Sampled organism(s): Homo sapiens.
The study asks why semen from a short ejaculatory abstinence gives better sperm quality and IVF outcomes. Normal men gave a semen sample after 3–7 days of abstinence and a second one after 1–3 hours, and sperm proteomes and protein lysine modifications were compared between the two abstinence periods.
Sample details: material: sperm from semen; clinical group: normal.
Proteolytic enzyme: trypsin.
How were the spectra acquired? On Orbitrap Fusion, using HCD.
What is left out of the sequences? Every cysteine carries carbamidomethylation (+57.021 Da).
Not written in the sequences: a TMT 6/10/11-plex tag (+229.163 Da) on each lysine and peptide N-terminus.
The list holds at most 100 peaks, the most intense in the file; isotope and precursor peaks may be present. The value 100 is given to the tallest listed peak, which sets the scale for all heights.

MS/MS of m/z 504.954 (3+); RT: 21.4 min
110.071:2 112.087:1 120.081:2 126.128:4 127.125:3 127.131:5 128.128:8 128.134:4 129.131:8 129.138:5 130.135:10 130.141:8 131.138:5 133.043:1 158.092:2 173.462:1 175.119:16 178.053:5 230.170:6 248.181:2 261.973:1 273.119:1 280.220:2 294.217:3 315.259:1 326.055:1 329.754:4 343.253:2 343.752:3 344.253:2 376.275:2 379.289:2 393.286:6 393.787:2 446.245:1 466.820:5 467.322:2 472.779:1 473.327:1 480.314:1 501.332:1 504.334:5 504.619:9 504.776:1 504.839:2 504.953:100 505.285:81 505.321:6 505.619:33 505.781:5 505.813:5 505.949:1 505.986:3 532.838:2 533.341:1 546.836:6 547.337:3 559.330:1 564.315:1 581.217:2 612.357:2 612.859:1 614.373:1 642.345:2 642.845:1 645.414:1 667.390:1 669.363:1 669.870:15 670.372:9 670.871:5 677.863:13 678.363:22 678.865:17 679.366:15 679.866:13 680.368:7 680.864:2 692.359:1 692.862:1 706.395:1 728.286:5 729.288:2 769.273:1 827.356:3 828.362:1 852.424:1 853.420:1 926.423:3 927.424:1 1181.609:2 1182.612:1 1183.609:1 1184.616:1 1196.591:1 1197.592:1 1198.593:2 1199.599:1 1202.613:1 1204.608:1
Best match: KVVFCMDR (0.99)
Molecular formula: C61[13C]8H115N15[15N]2O16S2 | Matched intensity: 67% | Bond coverage: 7 of 7 | Species: Homo sapiens | Observed mass: 1511.840 Da
Peak annotations:
504.953  precursor^3
505.285  precursor^3+i
505.619  precursor^3+2i
175.119  y1
669.870  b7^2
130.135  reporter
670.372  b7^2+i
130.141  reporter
129.131  reporter
128.128  reporter
230.170  intact tag
393.286  b3^2
546.836  b5^2
127.131  reporter
129.138  reporter
728.286  y5
466.820  b4^2
131.138  reporter
670.871  b7^2+2i
128.134  reporter
126.128  reporter
343.752  b2^2
127.125  reporter
294.217  b1^2
926.423  y7
827.356  y6
547.337  b5^2+i
612.357  b6^2
393.787  b3^2+i
120.081  immonium F
729.288  y5+i
467.322  b4^2+i
581.217  y4
158.092  y1-NH3
344.253  b2^2+i
927.424  y7+i
505.949  precursor^3+3i
828.362  y6+i
112.087  immonium R-NH3
133.043  immonium C(cam)
612.859  b6^2+i
273.119  y2-NH3